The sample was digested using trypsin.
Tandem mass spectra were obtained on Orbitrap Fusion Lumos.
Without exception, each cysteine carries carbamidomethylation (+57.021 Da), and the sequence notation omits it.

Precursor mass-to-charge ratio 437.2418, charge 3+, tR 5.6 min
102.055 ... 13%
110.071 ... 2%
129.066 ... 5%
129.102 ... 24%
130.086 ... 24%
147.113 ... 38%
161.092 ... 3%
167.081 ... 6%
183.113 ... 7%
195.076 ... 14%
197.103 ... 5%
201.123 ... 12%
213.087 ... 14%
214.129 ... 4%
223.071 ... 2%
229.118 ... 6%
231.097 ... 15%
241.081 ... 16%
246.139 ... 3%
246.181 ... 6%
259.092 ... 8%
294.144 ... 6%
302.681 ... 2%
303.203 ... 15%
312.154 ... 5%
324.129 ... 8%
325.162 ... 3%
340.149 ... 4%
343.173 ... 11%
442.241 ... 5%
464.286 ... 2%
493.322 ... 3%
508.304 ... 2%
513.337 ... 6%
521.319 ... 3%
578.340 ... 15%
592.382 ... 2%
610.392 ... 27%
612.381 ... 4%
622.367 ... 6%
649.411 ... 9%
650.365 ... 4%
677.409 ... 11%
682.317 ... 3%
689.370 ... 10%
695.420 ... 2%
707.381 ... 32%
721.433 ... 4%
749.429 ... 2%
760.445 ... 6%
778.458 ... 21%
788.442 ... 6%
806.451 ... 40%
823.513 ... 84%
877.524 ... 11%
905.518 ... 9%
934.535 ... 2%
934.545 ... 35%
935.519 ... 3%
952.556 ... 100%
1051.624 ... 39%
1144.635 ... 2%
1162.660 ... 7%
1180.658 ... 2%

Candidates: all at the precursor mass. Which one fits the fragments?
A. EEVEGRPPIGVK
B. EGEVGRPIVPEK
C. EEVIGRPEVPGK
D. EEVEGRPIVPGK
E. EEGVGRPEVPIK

A = EEVEGRPPIGVK. The matched b and y ions number 10 for A, 2 for B, 5 for C, 8 for D and 4 for E.

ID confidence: very strong
Assigned peaks: y9 = 952.556 | y8 = 823.513 | y10 = 1051.624 | y1 = 147.113 | y9-H2O = 934.545 | y6 = 610.392 | y1-NH3 = 130.086 | y1-H2O = 129.102 | b2-H2O = 241.081 | a2 = 231.097 | y3 = 303.203 | a1 = 102.055 | int. EV-CO = 201.123 | int. EGR = 343.173 | b2 = 259.092 | y11-H2O = 1162.660 | int. EV = 229.118 | y2 = 246.181 | y5 = 513.337 | int. VEGR = 442.241 | int. GR = 214.129 | b3-H2O = 340.149 | int. EGR-H2O = 325.162 | b6-H2O = 682.317 | y11 = 1180.658 | int. PPIGV = 464.286